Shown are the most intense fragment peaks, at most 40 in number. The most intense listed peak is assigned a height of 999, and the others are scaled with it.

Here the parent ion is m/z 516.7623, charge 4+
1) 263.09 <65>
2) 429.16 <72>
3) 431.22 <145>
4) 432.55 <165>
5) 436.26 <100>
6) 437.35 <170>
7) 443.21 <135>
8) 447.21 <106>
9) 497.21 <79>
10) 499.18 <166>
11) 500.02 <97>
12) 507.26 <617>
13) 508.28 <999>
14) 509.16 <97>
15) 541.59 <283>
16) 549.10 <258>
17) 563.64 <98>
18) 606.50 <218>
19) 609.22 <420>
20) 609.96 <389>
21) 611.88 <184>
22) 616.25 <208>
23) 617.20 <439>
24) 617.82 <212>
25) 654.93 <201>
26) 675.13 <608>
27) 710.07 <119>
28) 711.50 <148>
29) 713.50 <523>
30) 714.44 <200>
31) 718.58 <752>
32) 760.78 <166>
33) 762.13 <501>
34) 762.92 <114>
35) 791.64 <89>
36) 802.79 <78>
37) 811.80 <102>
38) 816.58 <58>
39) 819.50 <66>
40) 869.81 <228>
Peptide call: VDIDVPDVDVHGPDWHLK(+8.01)
ID confidence: secure
Alternatives: nothing close
Elemental formula: C87[13C]6H138N22[15N]2O29
Cleavages seen: 5 of 17
Protein match: AHNAK nucleoprotein (Ahnak, E9Q616)
Protein's organism: Mus musculus
Identified fragments: 443.21 -> b4; 508.28 -> y13^3+; 541.59 -> y14^3+; 549.10 -> y9^2+; 606.50 -> y10^2+; 713.50 -> y12^2+; 762.13 -> y13^2+; 811.80 -> y14^2+

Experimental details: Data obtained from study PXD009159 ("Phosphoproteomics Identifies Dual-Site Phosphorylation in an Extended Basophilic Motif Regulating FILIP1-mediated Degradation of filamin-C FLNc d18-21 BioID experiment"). Species: Mus musculus. Experimental condition: strain: C2; material: myotubes; treatment: electrical pulse stimulation 4 h; time: differentiation day 4; extract: streptavidin pull-down of biotinylated proteins; mixed conditions: BirA* control, BirA*-FLNc d18-21 with biotin, BirA*-FLNc d18-21 without biotin. Digest: trypsin. The instrument was LTQ Orbitrap Elite. MS2 resolution: low (0.5 m/z tolerance).